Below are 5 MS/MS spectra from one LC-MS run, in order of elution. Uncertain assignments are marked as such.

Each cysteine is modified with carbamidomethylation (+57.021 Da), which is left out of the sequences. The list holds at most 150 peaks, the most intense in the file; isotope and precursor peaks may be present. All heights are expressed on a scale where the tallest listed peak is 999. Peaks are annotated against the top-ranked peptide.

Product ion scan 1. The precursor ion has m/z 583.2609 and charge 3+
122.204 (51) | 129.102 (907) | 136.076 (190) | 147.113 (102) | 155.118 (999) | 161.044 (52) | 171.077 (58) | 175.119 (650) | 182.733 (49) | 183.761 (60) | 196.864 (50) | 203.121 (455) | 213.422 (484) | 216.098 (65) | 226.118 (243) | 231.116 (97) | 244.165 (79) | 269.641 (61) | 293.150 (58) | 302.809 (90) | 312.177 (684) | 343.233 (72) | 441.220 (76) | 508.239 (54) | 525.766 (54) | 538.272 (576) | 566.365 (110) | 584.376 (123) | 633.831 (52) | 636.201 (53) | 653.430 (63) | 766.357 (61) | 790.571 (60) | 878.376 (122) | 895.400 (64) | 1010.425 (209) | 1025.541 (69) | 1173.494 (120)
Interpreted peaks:
175.119: y1 +R
312.177: y2 +H
441.220: y3 +E
538.272: y4 +P
269.641: y4++
766.357: y6 +NN
895.400: y7 +E
1010.425: y8 +D
1173.494: y9 +Y
231.116: b2 +VM
878.376: y7-NH3
203.121: a2
508.239: int TDKY
136.076: imm. Y
Interpretation: VMTDKYDENNPEHR [confident, 99%]
Backbone bonds with an ion: 9 of 13
From protein: Sterol 24-C-methyltransferase ERG6 (ERG6, P25087)
Taxon: Saccharomyces cerevisiae
Measured neutral mass: 1746.761 Da
Specificity: one end was not made by the enzyme

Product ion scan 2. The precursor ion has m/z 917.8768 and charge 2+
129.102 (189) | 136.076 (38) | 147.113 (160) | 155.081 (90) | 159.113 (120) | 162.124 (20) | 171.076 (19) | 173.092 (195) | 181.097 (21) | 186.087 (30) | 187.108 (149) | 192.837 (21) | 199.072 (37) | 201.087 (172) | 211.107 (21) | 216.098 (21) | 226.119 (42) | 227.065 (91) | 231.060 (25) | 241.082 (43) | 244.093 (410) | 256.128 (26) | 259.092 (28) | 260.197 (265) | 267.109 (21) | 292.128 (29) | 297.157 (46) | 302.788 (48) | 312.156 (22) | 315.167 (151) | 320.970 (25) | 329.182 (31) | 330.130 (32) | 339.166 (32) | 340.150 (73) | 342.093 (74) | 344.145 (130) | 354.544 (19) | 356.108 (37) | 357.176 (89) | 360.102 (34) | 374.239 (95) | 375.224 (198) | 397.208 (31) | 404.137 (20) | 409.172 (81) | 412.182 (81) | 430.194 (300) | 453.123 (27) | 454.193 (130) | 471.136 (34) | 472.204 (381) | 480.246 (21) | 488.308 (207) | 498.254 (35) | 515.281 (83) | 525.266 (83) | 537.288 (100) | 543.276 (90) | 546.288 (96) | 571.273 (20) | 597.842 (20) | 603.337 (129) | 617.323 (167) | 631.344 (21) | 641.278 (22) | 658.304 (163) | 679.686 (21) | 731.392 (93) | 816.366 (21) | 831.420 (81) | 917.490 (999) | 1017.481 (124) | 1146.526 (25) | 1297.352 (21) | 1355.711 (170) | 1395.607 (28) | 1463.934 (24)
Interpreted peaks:
147.113: y1 +K
374.239: y3 +LN
546.288: y5 +GD
617.323: y6 +A
831.420: y8 +VD
1017.481: y10 +GE
1146.526: y11 +E
201.087: b2 +AE
330.130: b3 +E
129.102: y1-H2O
173.092: a2
Interpretation: AEEDDEEGEVDAGDLNK [confident, 99%]
Backbone bonds with an ion: 9 of 16
From protein: Nascent polypeptide-associated complex subunit alpha (EGD2, P38879)
Taxon: Saccharomyces cerevisiae
Measured neutral mass: 1833.739 Da
Specificity: one end was not made by the enzyme

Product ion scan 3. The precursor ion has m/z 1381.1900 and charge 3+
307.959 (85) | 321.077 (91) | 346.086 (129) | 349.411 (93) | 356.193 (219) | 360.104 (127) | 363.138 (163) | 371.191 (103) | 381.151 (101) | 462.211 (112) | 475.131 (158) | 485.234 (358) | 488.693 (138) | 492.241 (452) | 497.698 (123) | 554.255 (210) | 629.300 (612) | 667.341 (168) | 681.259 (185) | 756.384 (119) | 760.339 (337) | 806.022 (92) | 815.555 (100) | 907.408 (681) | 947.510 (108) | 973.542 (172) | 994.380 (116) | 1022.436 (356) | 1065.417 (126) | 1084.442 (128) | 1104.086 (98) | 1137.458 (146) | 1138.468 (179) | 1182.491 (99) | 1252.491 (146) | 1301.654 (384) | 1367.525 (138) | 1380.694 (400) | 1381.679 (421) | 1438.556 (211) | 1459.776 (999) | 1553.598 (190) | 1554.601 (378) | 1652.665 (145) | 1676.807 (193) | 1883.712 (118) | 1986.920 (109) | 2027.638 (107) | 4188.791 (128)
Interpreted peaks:
492.241: y4
629.300: y5 +H
760.339: y6 +M
907.408: y7 +F
1022.436: y8 +D
1137.458: y9 +D
1252.491: y10 +D
1367.525: y11 +D
1438.556: y12 +A
1553.598: y13 +N(deam)
1652.665: y14 +V
381.151: b3 +HEN
681.259: b6 +AND
1182.491: b11
363.138: b3-H2O
994.380: b9-H2O
497.698: b9-H2O++
1065.417: b10-H2O
346.086: int DDD
360.104: int DED
475.131: int DEDD
1138.468: y9 isotope
1554.601: y13 isotope
Interpretation: HENANDETTAVEDEDDDLDEDDVN(deam)ADDDDFMHSETR picked at isotope +2 [fairly confident, 85%]
Backbone bonds with an ion: 14 of 35
From protein: DNA-directed RNA polymerase II subunit RPB4 (RPB4, P20433)
Taxon: Saccharomyces cerevisiae
Measured neutral mass: 4140.548 Da (M+2 peak)

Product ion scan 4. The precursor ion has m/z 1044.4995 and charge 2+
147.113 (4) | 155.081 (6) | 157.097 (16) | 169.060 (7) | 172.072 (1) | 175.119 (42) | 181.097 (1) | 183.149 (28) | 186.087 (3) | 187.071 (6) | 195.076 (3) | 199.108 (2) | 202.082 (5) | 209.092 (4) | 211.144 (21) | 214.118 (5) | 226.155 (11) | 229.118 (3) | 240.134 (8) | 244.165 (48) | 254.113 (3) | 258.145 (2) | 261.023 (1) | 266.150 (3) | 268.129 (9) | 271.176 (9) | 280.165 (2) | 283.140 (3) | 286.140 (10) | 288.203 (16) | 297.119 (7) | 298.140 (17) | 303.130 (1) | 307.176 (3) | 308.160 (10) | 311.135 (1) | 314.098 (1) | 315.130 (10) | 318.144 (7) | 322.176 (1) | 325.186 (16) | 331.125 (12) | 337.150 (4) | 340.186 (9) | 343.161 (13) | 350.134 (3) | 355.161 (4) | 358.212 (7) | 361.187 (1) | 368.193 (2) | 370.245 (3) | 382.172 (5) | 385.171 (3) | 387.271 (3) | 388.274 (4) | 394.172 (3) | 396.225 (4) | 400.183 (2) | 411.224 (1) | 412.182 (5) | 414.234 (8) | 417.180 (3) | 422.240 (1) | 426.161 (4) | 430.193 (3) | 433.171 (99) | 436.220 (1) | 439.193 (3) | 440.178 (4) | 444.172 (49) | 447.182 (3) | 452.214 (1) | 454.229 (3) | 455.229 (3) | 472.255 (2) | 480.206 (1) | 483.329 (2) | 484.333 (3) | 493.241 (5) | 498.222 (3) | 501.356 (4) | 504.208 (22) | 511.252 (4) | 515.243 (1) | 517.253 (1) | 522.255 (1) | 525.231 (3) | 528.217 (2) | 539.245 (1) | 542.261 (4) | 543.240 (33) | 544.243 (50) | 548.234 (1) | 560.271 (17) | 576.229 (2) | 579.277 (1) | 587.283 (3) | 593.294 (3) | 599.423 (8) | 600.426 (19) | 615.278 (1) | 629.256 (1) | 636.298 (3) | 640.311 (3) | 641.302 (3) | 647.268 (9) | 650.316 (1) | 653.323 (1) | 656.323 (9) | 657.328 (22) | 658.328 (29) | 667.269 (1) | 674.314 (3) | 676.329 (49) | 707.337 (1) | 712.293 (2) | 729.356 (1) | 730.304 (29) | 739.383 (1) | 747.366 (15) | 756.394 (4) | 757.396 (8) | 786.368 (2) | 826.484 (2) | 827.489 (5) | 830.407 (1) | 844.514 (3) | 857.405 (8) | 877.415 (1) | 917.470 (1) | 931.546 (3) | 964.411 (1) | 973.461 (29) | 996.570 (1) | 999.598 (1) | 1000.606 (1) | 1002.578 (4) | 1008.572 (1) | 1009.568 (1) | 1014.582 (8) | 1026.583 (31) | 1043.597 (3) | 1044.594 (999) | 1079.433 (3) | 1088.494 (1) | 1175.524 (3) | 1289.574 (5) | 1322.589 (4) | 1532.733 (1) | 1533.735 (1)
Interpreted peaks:
147.113: y1 +K
244.165: y2 +P
522.255: y4 +YD
579.277: y5 +G
676.329: y6 +P
747.366: y7 +A
973.461: y9 +PE
1088.494: y10 +D
1175.524: y11 +S
1322.589: y12 +F
1532.733: y14 +PI
157.097: b2 +GV
286.140: b3 +E
343.161: b4 +G
653.323: b7 +VNP
226.155: y2-H2O
729.356: y7-H2O
268.129: b3-H2O
539.245: b6-NH3
636.298: b7-NH3
258.145: a3
298.140: int PEA
318.144: int PGY
325.186: int NPI
350.134: int FSD
355.161: int EAPG
358.212: int PIF
368.193: int GVNP
400.183: int EGVN
433.171: int PGYD
452.214: int PEAPG
472.255: int NPIF
560.271: int PIFSD
615.278: int PEAPGY
657.328: int PIFSDP
1533.735: y14 isotope
Interpretation: GVEGVNPIFSDPEAPGYDPK [confident, 98%]
Backbone bonds with an ion: 15 of 19
From protein: Pleiotropic ABC efflux transporter of multiple drugs (PDR5, P33302)
Taxon: Saccharomyces cerevisiae
Measured neutral mass: 2086.984 Da
Specificity: one end was not made by the enzyme

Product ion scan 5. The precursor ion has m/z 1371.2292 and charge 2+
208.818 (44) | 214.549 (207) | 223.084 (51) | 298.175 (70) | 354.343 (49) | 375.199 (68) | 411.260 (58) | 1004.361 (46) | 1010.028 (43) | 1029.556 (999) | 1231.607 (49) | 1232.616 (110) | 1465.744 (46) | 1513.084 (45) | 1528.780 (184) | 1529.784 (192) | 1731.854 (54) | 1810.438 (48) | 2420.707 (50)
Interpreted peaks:
375.199: y3 +AER
1029.556: y9
1231.607: y11 +SD
1528.780: y14 +PSI
411.260: b4-H2O
298.175: int PSI
1232.616: y11 isotope
1529.784: y14 isotope
Interpretation: LLTTLVQNQSNPSISDPTTLLEAER picked at isotope +1 [tentative, 55%]
Measured neutral mass: 2740.444 Da (M+1 peak)

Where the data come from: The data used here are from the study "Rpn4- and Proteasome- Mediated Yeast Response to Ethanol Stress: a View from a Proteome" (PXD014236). Sample from Saccharomyces cerevisiae. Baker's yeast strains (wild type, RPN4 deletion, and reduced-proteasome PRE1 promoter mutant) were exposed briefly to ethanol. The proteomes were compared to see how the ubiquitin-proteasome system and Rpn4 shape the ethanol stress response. Sample conditions: medium: YPD. Enzyme: trypsin. The measurements were made on Q Exactive HF.